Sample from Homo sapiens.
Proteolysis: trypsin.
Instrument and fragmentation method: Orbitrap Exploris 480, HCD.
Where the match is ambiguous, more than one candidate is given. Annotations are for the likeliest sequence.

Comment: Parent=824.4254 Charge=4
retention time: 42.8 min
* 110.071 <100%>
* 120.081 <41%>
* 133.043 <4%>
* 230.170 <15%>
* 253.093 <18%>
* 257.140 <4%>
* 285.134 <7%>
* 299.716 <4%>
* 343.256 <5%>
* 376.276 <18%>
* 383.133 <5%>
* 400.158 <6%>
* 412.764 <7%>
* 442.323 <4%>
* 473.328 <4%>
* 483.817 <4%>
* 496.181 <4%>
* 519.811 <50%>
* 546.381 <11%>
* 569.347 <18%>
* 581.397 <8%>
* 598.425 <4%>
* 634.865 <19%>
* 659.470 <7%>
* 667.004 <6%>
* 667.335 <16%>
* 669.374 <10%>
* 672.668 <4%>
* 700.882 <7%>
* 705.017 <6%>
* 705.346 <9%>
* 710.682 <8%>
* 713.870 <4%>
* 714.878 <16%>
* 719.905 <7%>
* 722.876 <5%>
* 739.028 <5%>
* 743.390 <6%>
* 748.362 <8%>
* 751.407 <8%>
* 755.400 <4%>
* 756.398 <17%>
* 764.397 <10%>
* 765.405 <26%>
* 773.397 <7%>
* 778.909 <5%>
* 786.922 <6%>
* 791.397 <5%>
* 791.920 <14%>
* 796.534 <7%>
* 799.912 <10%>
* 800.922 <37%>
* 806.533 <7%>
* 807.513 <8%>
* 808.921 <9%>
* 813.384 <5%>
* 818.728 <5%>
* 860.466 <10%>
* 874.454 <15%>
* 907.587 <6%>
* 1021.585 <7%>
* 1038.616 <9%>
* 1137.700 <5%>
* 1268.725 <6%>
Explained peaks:
| m/z | ion |
|---|---|
| 110.07 | Imm-H |
| 519.81 | b7++ |
| 120.08 | Imm-F |
| 800.92 | b12++ |
| 765.41 | b11++ |
| 634.87 | b9++ |
| 569.35 | b8++ |
| 376.28 | y1+ |
| 756.40 | b11-H2O++ |
| 714.88 | b10++ |
| 874.45 | b13++ |
| 230.17 | cleaved tag |
| 791.92 | b12-H2O++ |
| 546.38 | y2+ |
| 1038.62 | b7+ |
| 581.40 | b3-NH3+ |
| 710.68 | b16+++ |
| 412.76 | b5++ |
| 1021.59 | b7-NH3+ |
| 659.47 | y3+ |
| 806.53 | y4+ |
| 907.59 | y5+ |
| 1268.73 | b9+ |
| 343.26 | b1+ |
| 383.13 | internal-H[Oxidation]DN |
| 133.04 | Imm-C(cam) |
| 672.67 | b15+++ |
| 442.32 | b2+ |
| 299.72 | b3++ |
| 598.43 | b3+ |
Sequence: [TMT6plex]-LVRPEVDVMC[Carbamidomethyl]TAFH[Oxidation]DNEETFLK[Acetyl]K[TMT6plex], 90%
Modified residues: a TMT 6/10/11-plex tag on the N-terminus, carbamidomethylation on C10, oxidation on H14, acetylation on K22 and a TMT 6/10/11-plex tag on K23; Monoisotopic mass: 3293.6830 Da; Backbone bonds with an ion: 18 of 22; Taxon: Homo sapiens; Precursor neutral mass: 3293.672 Da; Order not fixed by the main ion series: P4-E5, V6-D7, H14-D15